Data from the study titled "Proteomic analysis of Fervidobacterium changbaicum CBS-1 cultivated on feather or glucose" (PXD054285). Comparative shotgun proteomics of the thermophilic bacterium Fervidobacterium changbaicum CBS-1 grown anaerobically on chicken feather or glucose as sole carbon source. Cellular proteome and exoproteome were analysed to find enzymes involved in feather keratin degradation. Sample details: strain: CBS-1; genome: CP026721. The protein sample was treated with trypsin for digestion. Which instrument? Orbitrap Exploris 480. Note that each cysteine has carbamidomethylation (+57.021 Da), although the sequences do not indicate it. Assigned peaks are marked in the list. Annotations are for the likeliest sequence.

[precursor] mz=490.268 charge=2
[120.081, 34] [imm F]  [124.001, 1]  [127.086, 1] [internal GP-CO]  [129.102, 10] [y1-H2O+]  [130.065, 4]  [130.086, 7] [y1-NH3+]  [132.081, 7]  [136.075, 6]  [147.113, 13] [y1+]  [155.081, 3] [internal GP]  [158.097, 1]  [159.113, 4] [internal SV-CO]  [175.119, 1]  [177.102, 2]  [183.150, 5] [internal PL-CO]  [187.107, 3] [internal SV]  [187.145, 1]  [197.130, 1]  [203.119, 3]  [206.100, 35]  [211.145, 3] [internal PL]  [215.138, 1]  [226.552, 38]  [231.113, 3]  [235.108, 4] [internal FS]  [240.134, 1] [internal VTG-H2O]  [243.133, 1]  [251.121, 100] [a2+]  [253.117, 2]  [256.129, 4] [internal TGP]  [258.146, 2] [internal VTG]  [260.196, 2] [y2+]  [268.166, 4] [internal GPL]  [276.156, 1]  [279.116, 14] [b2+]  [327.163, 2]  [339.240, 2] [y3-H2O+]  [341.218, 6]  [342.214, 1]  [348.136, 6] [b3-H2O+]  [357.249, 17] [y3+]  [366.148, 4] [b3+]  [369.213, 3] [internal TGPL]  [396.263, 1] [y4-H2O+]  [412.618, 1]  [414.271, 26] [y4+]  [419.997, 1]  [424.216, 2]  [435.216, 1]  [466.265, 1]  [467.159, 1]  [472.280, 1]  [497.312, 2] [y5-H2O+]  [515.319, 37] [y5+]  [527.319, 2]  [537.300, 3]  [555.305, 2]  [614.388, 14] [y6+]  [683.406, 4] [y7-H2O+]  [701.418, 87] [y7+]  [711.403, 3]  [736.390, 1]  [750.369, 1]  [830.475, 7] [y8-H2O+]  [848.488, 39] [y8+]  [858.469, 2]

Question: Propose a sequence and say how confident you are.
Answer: MFSVTGPLK
Confidence: 99%

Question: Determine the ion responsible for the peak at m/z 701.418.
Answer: m/z 701.418 is assigned as y7+, that is, the last 7 residues (SVTGPLK), charge 1+.

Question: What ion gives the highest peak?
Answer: m/z 251.121 is labelled a2+, which refers to the first 2 residues (MF), charge 1+, minus CO.

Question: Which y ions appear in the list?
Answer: y1, y2, y3, y4, y5, y6, y7 and y8.

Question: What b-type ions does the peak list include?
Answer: b2 and b3.